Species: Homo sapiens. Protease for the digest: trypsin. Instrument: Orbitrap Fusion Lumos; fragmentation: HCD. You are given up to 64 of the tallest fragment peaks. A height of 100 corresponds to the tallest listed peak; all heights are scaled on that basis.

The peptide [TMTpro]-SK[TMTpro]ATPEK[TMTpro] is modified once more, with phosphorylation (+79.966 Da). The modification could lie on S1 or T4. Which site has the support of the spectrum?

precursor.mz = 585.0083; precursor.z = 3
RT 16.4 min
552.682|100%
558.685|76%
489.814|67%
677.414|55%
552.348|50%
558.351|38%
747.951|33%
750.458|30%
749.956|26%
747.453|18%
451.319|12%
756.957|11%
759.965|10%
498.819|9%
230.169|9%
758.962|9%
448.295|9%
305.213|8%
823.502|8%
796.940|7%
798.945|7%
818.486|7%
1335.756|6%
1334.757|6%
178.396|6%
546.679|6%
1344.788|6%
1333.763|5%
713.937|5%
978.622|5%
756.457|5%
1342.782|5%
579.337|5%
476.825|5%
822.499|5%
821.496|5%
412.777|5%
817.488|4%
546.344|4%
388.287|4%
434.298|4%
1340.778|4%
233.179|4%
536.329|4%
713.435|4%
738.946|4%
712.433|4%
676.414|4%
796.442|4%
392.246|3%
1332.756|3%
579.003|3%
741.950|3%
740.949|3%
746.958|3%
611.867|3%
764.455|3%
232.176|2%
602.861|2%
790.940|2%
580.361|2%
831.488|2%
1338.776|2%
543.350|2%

Assigned site T4: [TMTpro]-SK[TMTpro]AT[Phospho]PEK[TMTpro]. b1 at 392.246, b2 2+ at 412.777 and b3 2+ at 448.295 can be matched with the modification on T4, but not with it on S1.

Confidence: 99%
Matched peaks: 489.814 is b4-H3PO4 2+, 677.414 is y3, 552.348 is p-H3PO4 3+, 451.319 is y1, 448.295 is b3 2+, 305.213 is cleaved tag, 978.622 is b4-H3PO4, 579.337 is p-H2O 3+ 13C, 412.777 is b2 2+, 392.246 is b1, 579.003 is p-H2O 3+, 602.861 is b6-H3PO4 2+, 580.361 is y2, 831.488 is y5-H3PO4